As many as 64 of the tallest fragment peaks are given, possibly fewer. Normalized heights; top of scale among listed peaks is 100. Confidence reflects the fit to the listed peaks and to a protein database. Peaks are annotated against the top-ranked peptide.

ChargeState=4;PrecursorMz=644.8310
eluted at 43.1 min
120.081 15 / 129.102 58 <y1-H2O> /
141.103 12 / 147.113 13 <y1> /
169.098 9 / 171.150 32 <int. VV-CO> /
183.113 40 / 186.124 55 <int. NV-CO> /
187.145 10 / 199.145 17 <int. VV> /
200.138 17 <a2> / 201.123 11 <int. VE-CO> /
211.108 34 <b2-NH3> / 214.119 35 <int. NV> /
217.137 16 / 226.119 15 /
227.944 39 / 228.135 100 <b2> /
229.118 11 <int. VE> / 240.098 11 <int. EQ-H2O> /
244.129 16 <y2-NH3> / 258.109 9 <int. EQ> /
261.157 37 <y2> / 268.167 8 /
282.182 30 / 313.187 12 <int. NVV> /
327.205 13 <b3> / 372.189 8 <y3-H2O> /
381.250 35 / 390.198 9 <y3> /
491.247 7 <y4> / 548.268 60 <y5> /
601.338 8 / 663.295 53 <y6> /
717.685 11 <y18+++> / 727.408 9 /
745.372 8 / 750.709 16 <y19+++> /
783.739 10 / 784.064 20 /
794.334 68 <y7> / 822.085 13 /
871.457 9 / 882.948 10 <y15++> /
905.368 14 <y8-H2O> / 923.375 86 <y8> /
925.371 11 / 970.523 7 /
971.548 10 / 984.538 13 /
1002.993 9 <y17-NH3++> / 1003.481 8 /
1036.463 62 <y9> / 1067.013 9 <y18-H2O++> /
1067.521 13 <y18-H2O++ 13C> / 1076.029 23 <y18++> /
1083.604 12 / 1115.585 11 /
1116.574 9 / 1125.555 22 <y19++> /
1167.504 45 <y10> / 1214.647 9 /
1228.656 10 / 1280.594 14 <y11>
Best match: LNVVEQEKIDKLMIEMDGTENK
Match probability: 99%
Modifications: none | Theoretical neutral mass: 2575.2873 Da | Matched intensity: 72% | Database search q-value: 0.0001 | Species: Heterocephalus glaber | Neutral mass: 2575.295 Da

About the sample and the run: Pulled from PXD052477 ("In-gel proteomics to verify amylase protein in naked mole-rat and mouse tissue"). Organisms in this study: Mus musculus and Heterocephalus glaber. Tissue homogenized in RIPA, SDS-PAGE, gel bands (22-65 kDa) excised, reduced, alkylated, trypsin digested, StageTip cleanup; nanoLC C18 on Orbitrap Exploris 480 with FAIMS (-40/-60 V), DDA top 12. Experimental condition: extract: in-gel tryptic digest. Peptides were produced with trypsin as the protease. Data were collected with HCD fragmentation on Orbitrap Exploris 480.